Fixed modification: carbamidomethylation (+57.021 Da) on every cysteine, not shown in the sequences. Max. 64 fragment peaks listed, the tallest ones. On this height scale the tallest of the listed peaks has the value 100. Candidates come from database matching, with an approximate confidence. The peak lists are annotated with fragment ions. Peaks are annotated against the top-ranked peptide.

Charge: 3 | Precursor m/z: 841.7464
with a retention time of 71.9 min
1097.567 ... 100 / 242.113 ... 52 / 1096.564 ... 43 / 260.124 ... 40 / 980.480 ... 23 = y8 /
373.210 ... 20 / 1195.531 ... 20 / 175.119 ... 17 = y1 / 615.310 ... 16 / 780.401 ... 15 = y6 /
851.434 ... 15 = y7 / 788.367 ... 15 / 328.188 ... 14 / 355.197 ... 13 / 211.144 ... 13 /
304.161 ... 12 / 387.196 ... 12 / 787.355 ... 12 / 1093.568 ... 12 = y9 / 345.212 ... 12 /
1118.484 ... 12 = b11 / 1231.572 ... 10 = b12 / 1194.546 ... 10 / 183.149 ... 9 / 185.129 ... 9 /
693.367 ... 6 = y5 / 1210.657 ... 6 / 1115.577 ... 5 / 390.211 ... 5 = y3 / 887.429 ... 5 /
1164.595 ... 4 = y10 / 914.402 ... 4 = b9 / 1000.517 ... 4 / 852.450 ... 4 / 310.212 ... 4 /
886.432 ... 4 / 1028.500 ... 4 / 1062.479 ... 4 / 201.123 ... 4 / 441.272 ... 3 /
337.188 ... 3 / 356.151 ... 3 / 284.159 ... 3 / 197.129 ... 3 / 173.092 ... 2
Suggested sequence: GGTEVHFGEFGIQALEASW[Trp->Kynurenin]ITNR (85%)
Modified residues: oxidation to kynurenine on W19 | Protein's organism: Bacillus subtilis | Observed mass: 2522.217 Da | Residues whose order the peaks leave open: G1-E9, F10-G11, W19-I20, T21-N22

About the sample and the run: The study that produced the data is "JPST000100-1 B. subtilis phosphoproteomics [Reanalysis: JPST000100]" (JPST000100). Sample from Bacillus subtilis. Recorded for this sample: extract: phosphopeptide enrichment. Proteolytic enzyme: trypsin. Data were collected on TripleTOF 5600.